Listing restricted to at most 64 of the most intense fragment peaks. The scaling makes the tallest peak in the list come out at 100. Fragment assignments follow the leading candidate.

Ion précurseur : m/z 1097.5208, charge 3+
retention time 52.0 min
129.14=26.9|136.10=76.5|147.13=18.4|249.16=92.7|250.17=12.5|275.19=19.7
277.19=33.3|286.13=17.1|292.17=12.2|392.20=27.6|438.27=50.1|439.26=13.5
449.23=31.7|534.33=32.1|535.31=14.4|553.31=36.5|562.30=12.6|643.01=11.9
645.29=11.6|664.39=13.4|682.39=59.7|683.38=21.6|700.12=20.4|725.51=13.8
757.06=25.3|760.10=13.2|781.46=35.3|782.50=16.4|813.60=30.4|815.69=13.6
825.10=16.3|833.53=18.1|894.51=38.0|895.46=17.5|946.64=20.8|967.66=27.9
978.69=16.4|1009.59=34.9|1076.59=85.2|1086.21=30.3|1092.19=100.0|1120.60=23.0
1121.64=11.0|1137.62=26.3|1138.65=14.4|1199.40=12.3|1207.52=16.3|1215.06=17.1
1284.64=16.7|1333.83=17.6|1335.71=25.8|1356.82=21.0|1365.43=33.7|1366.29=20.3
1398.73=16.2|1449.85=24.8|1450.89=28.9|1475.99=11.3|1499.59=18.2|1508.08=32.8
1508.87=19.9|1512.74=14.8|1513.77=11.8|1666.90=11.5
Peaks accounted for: 249.16 (a2) | 136.10 (Imm-Y) | 682.39 (y5) | 438.27 (y3) | 894.51 (y7) | 553.31 (y4) | 781.46 (y6) | 1009.59 (y8) | 1365.43 (y23++) | 277.19 (b2) | 1508.08 (y26++) | 534.33 (a5) | 449.23 (b4) | 813.60 (y13++) | 1086.21 (y18++) | 392.20 (b3) | 129.14 (y1-H2O) | 1137.62 (y9) | 1335.71 (b12) | 757.06 (y12++) | 1449.85 (b13) | 1120.60 (b10) | 683.38 (y5 isotope) | 700.12 (y11++) | 275.19 (y2) | 147.13 (y1) | 833.53 (b15++) | 895.46 (y7 isotope) | 1215.06 (y20++) | 1284.64 (y10) | 978.69 (y16++) | 782.50 (y6 isotope) | 1207.52 (b11) | 1398.73 (y11) | 1512.74 (y12) | 1138.65 (y9 isotope) | 725.51 (b13++) | 439.26 (y3 isotope) | 664.39 (y5-H2O) | 760.10 (b14-H2O++) | 562.30 (b5) | 1199.40 (b21++) | 643.01 (y10++) | 1513.77 (y12 isotope) | 645.29 (b6-H2O) | 1121.64 (b10 isotope)
Leading candidate: YLDGLTAERTSQNSELNNM(ox)QDLVEDYKK
Match probability: 0.99
Molecular formula: C138H220N38O53S
Calculated mass: 3289.5409 Da
Precursor mass error: -0.1 ppm
Share of listed intensity explained: 72%
Bonds covered: 22 of 27
From protein: Keratin, type II cytoskeletal 2 epidermal (KRT2, P35908)
Location: 239-266
Protein's organism: Homo sapiens

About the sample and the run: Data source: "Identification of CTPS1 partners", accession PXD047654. The specimen is from Homo sapiens. Sample conditions: strain: HEK293T; material: cells; extract: GFP-Trap immunoprecipitate, on-bead tryptic digest. The proteins were cleaved with trypsin. Instrument: Orbitrap Fusion; fragmentation: HCD. Fragments were measured at unit resolution, so match them within 0.5 m/z.